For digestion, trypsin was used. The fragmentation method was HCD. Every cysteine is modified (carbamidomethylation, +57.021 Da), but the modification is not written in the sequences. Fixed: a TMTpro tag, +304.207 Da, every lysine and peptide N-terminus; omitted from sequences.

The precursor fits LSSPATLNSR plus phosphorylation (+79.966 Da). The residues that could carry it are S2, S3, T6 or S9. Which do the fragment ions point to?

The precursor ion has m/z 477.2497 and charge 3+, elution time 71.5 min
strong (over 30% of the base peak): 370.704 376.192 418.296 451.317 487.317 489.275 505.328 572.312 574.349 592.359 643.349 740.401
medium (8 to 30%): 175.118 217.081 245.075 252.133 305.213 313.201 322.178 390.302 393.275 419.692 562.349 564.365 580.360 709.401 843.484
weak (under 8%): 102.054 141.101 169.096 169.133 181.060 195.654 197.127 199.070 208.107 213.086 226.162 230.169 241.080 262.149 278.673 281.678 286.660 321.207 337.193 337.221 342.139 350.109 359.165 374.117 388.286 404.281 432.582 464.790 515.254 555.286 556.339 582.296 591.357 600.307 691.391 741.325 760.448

On the basis of y7^2+ at 419.692, b3 at 592.359 and b5 at 760.448, the site that fits is T6, not S3. The signal assigned to y2 at 262.149, y3 at 376.192 and y4 at 489.275 is compatible with T6 and not with S9. What is seen for y7^2+ at 419.692, b2 at 505.328 and b3 at 592.359 fits T6 and does not fit S2. LSSPAT[Phospho]LNSR, with T6 as the site.

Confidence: secure, 99%
Peak assignments: {"int(PA-28)": 141.101, "int(PA)": 169.096, "y1": 175.118, "y2": 262.149, "y5-98^2+": 286.660, "whole tag": 305.213, "y6-98^2+": 322.178, "int(PAT[Phospho])": 350.109, "y3-17": 359.165, "y7-98^2+": 370.704, "y3": 376.192, "a1": 390.302, "b1": 418.296, "y7^2+": 419.692, "b2-18": 487.317, "y4": 489.275, "b2": 505.328, "a3": 564.365, "y5-98": 572.312, "b3-18": 574.349, "b3": 592.359, "y6-98": 643.349, "y7-98": 740.401, "y6": 741.325, "b5": 760.448, "b6-98": 843.484}